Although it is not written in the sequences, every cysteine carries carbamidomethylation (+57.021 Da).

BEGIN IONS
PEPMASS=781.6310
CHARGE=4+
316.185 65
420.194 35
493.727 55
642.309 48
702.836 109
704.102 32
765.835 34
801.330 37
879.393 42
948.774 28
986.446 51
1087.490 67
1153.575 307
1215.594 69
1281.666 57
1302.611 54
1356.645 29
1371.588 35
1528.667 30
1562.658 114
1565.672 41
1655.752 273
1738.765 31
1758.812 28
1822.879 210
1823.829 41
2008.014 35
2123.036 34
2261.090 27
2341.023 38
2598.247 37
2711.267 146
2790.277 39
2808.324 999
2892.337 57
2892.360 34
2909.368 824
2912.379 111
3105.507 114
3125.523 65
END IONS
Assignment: TLTPGGHAEHDGKPFCHKPCYATLFGPK
Confidence: high, 90%
Modifications: only the fixed ones | Chemical formula: C140H207N39O39S2 | Explained intensity: 64% | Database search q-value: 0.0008 | Protein: Cysteine-rich protein 2 (Crip2, Q9DCT8) | Residues: 38-65 | Protein's organism: Mus musculus | Measured neutral mass: 3122.495 Da | Residues whose order the peaks leave open: T1-L2, G5-H10, G12-K13, P14-H17, P19-K28
Ions assigned: {"2808.324": "y25", "2909.368": "y26", "1153.575": "y10", "1822.879": "y15", "2711.267": "y24", "702.836": "y25^4+", "316.185": "b3", "2892.337": "y26-NH3", "1281.666": "y11", "642.309": "b13-H2O^2+", "2008.014": "y17", "2123.036": "y18"}

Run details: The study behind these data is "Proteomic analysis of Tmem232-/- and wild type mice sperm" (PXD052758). The origin of the sample is Mus musculus. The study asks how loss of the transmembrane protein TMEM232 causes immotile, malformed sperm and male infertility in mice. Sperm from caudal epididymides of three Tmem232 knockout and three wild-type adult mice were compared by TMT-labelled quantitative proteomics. The sample: material: sperm from caudal epididymis; time: 8 weeks old; multiplexed genotypes: Tmem232 knockout and wild type. Proteins were cut into peptides with trypsin. MS instrument: timsTOF Pro. Note that fragments of known charge are reported as if singly charged.